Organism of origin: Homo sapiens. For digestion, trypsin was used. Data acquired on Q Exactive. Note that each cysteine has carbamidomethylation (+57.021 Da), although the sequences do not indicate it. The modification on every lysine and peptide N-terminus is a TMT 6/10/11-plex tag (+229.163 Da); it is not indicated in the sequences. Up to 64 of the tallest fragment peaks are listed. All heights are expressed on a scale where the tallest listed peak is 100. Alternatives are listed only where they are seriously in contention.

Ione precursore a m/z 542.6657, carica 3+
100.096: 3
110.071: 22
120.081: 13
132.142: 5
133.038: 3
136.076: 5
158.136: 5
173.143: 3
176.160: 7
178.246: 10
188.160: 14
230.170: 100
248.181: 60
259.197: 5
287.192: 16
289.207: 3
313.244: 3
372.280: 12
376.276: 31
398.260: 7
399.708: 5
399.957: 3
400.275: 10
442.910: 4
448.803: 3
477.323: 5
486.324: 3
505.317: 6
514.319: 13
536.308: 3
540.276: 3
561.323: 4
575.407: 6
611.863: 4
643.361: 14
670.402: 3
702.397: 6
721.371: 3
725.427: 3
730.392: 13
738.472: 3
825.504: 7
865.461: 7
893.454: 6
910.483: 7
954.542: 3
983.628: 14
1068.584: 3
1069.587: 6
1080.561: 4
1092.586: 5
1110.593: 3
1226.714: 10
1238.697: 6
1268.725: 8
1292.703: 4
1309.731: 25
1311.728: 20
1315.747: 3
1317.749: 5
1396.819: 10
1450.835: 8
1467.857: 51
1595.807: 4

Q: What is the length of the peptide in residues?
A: Length: 8 residues.

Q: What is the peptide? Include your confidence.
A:
  GINESYKK (confidence 0.99)

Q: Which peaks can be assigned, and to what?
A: {"immonium Y": 136.076, "cleaved tag": 230.170, "a1": 259.197, "b1": 287.192, "a2": 372.280, "y1": 376.276, "b2": 400.275, "y3²⁺": 448.803, "a3": 486.324, "b3": 514.319, "b4": 643.361, "y7²⁺": 670.402, "a5": 702.397, "b5": 730.392, "a6": 865.461, "b6": 893.454, "y4": 983.628, "y6": 1226.714}